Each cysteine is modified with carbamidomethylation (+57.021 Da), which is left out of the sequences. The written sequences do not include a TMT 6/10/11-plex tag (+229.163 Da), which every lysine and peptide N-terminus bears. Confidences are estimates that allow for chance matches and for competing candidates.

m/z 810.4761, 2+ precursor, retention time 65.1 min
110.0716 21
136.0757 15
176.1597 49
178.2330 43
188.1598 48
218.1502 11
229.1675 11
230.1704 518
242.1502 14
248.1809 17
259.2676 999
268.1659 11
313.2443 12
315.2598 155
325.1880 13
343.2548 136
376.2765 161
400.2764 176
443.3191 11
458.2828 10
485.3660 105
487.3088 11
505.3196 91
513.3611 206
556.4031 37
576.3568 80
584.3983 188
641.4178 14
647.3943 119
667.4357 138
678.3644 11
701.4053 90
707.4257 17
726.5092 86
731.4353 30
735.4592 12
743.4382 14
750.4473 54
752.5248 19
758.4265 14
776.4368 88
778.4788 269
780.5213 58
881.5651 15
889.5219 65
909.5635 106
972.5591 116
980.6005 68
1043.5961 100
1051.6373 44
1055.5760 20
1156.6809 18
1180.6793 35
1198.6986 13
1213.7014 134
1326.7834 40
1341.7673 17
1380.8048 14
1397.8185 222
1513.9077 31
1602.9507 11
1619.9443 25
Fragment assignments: 376.2765: y1, 505.3196: y2, 576.3568: y3, 647.3943: y4, 776.4368: y5, 889.5219: y6, 343.2548: b1, 400.2764: b2, 513.3611: b3, 584.3983: b4, 731.4353: b5, 487.3088: y2-H2O, 758.4265: y5-H2O, 972.5591: y7-CH4SO, 1043.5961: y8-CH4SO, 1156.6809: y9-CH4SO, 1213.7014: y10-CH4SO, 667.4357: b5-CH4SO, 780.5213: b6-CH4SO, 909.5635: b7-CH4SO, 980.6005: b8-CH4SO, 1051.6373: b9-CH4SO, 1180.6793: b10-CH4SO, 315.2598: a1, 485.3660: a3, 556.4031: a4, 778.4788: parent-CH4SO++, 1619.9443: parent, 242.1502: internal GLA, 230.1704: tag ion
Peptide call: IGLAM(+15.99)IEAAEK (prob. 99%)
Modifications: oxidation on M5; Chemical formula: C66[13C]8H128N14[15N]2O21S; Calculated mass: 1618.9370 Da; Error: +0.4 ppm; Intensity explained: 63%; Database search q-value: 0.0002; Protein match: Cysteine synthase (cysK, P37887); Location: 48-58; Species: Bacillus subtilis; Measured neutral mass: 1618.938 Da

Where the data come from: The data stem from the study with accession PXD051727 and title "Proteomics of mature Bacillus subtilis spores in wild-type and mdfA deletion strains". This one is from Bacillus subtilis PY79. Sample conditions: strain: PY79; material: mature spores; extract: high pH reversed-phase peptide fraction; fraction: 4. Proteolysis: trypsin. These spectra were measured on Orbitrap Fusion.